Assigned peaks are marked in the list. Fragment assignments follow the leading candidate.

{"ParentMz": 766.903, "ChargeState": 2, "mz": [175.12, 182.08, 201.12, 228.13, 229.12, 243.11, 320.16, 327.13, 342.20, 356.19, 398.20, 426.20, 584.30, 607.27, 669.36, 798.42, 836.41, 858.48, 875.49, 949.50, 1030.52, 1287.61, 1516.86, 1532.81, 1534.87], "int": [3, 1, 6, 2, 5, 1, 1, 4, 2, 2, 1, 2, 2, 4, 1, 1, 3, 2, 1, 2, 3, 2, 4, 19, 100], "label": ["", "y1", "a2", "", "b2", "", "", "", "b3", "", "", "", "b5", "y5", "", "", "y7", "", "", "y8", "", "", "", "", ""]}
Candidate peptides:
- DILNQITKPNDVY: highly likely, 90%
Modified residues: none
Cleavages seen: 6 of 12
Protein: Ovalbumin (SERPINB14, P01012)
Position in protein: 86-98
Measured neutral mass: 1531.791 Da
Specificity: one end was not made by the enzyme
Residues whose order the peaks leave open: D1-I2, N4-Q5, T7-K8, P9-V12

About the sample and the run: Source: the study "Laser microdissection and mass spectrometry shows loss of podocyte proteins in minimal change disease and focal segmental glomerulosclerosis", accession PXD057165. Sample from Homo sapiens. Sample conditions: material: kidney glomeruli (laser-microdissected, FFPE biopsy); clinical group: membranous nephropathy. The proteins had been digested by trypsin. Mass spectrometer used: Q Exactive.